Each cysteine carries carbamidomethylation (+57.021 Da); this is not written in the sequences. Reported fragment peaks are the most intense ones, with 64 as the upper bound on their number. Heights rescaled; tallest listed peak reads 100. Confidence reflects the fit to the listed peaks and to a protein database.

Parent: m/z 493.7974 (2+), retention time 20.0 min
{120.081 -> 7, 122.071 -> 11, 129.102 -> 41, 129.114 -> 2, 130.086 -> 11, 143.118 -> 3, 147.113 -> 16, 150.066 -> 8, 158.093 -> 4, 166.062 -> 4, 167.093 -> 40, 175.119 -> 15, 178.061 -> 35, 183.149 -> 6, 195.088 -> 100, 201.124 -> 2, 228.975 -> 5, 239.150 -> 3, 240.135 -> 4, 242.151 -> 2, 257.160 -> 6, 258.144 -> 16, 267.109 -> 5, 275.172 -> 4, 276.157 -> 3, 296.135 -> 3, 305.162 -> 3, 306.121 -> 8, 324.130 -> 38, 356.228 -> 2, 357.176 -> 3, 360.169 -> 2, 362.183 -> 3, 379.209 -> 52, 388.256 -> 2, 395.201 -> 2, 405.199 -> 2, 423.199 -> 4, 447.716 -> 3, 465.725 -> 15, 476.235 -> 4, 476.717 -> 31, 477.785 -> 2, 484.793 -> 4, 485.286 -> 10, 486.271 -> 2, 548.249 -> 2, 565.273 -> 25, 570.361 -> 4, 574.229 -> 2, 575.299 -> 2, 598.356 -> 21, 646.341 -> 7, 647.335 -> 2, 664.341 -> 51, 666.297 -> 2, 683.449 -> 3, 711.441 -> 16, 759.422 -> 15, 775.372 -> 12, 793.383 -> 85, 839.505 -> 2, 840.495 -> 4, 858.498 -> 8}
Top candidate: KVLAVAEEK (very strong, 99%)
Modified residues: none
Explained intensity: 21%
Bond coverage: 8 of 8
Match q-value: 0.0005
Stretches of unproven order: none
Annotated peaks: 129.102 [y1-H2O], 130.086 [y1-NH3], 147.113 [y1], 258.144 [y2-H2O], 276.157 [y2], 356.228 [b7++], 405.199 [y3], 476.235 [y4], 484.793 [parent-H2O++], 485.286 [parent-NH3++], 575.299 [y5], 646.341 [y6], 683.449 [a7], 711.441 [b7], 759.422 [y7], 840.495 [b8], 858.498 [y8]

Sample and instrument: Experimental condition: organism: Metallosphaera javensis and Candidatus Micrarchaeota ARM-1; material: whole cells; treatment: co-culture with symbiont ARM-1. Protein digestion was performed with trypsin. Run on Orbitrap Exploris 480, fragmented with HCD.